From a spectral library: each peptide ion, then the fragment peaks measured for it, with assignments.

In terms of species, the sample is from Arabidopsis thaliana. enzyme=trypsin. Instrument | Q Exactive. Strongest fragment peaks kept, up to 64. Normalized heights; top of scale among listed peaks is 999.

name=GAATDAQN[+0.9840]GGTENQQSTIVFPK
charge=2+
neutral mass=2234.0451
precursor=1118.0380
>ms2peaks
- 126.056 [37]
- 129.067 [68] b2
- 129.104 [170] y1-H2O
- 130.087 [72] y1-NH3
- 138.056 [126]
- 147.114 [210] y1
- 155.082 [112] int AT-H2O
- 163.061 [41]
- 168.066 [79]
- 173.093 [39] int AT
- 175.120 [216]
- 200.105 [184] b3
- 204.087 [194]
- 217.083 [65] int TD
- 217.134 [33]
- 226.156 [194] y2-H2O
- 244.094 [87] int QN[+0.9840]
- 244.167 [999] y2
- 270.109 [95] int ATD-H2O
- 283.141 [37] b4-H2O
- 288.121 [130] int ATD
- 301.153 [109] b4
- 315.132 [102] int DAQ
- 341.150 [34]
- 359.159 [64] int AATD
- 380.159 [100]
- 391.236 [912] y3
- 391.294 [35]
- 398.169 [205] b5-H2O
- 402.251 [146]
- 416.179 [139] b5
- 469.209 [186] b6-H2O
- 487.217 [123] b6
- 490.306 [277] y4
- 531.208 [37]
- 531.291 [545]
- 597.264 [80] b7-H2O
- 603.388 [155] y5
- 615.277 [83] b7
- 704.440 [88] y6
- 726.342 [154]
- 730.304 [82] b8
- 743.370 [77]
- 791.470 [238] y7
- 839.428 [39]
- 919.528 [107] y8
- 920.548 [33]
- 1030.561 [39] y9-NH3
- 1047.586 [93] y9
- 1055.497 [85]
- 1100.564 [78]
- 1101.573 [163]
- 1128.423 [55]
- 1161.642 [153] y10
- 1290.673 [131] y11
- 1391.718 [104] y12
- 1448.734 [125] y13
- 1505.778 [351] y14
- 1602.775 [34] y15-H2O
- 1620.789 [250] y15
- 1731.842 [82] y16-NH3
- 1732.824 [64]
- 1748.855 [85] y16
- 1749.873 [104] y16+i
Match probability: 0.99

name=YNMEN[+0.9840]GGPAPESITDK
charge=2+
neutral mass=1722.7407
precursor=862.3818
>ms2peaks
- 129.103 [52] y1-H2O
- 130.087 [45] y1-NH3
- 136.076 [534] imm(Y)
- 147.114 [102] y1
- 170.094 [19]
- 218.097 [20] int NM-CO
- 227.104 [60] int PE
- 233.094 [248]
- 234.147 [41]
- 246.092 [68] int NM
- 250.120 [97] a2
- 254.151 [53]
- 261.090 [237] b2-NH3
- 262.141 [62] y2
- 278.115 [999] b2
- 296.125 [23] int PES-H2O
- 314.137 [55] int PES
- 316.132 [94]
- 330.109 [21]
- 341.111 [38]
- 353.221 [40]
- 363.189 [278] y3
- 364.135 [48]
- 375.134 [59] int NME
- 392.126 [95] b3-NH3
- 398.168 [52]
- 409.155 [141] b3
- 409.212 [38]
- 427.222 [24] int PESI
- 434.226 [19]
- 438.161 [21]
- 476.274 [84] y4
- 479.250 [41] y9²⁺
- 493.178 [52]
- 509.202 [45]
- 528.270 [21] int PESIT
- 563.306 [209] y5
- 592.296 [21]
- 624.256 [19]
- 625.281 [37]
- 640.311 [43]
- 643.294 [84] int PESITD
- 692.355 [23] y6
- 753.393 [29]
- 771.393 [66] y7-H2O
- 789.403 [803] y7
- 811.384 [19]
- 834.398 [20]
- 860.440 [50] y8
- 863.984 [114]
- 939.489 [20] y9-H2O
- 957.493 [291] y9
- 1014.518 [252] y10
- 1062.483 [55]
- 1071.535 [295] y11
- 1073.527 [44]
- 1168.547 [55] y12-H2O
- 1169.564 [65]
- 1186.566 [482] y12
- 1188.554 [83]
- 1297.603 [92] y13-H2O
- 1315.609 [180] y13
- 1446.658 [75] y14
- 1447.635 [57]
Match probability: 0.99

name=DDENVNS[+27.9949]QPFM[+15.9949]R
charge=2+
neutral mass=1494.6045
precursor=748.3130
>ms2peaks
- 129.103 [60]
- 175.120 [231] y1
- 185.057 [230]
- 186.125 [137] int NV-CO
- 203.067 [208] a2
- 204.136 [59]
- 214.120 [110] int NV
- 221.130 [52]
- 226.083 [169] int EN-H2O
- 227.067 [49] int DE-H2O
- 231.062 [519] b2
- 244.094 [257] int EN
- 245.076 [71] int DE
- 258.158 [39] y2-CH4SO
- 280.130 [60]
- 285.109 [46]
- 297.158 [40]
- 322.157 [88] y2
- 324.084 [39]
- 342.093 [125] b3-H2O
- 359.122 [59] int DEN
- 360.105 [311] b3
- 369.106 [49]
- 405.225 [38] y3-CH4SO
- 411.116 [51]
- 429.128 [88]
- 438.129 [42]
- 439.112 [58]
- 446.156 [45] a4
- 456.137 [112] b4-H2O
- 457.124 [117] b4-NH3
- 474.149 [369] b4
- 475.146 [73]
- 485.256 [62]
- 502.280 [541] y4-CH4SO
- 510.184 [63]
- 515.325 [107]
- 528.195 [122]
- 545.223 [56] a5
- 549.250 [41] y4-NH3
- 555.207 [53] b5-H2O
- 556.194 [59] b5-NH3
- 566.278 [656] y4
- 573.218 [239] b5
- 613.312 [41]
- 630.338 [80] y5-CH4SO
- 694.338 [98] y5
- 727.358 [51]
- 728.346 [42]
- 745.365 [301] y6-CH4SO
- 809.365 [245] y6
- 813.405 [204]
- 842.389 [94]
- 859.410 [999] y7-CH4SO
- 877.402 [66]
- 906.385 [80] y7-NH3
- 923.409 [686] y7
- 934.377 [54]
- 958.479 [269] y8-CH4SO
- 1022.477 [147] y8
- 1055.479 [41]
- 1072.518 [164] y9-CH4SO
- 1089.580 [46]
- 1136.522 [72] y9
Match probability: 0.90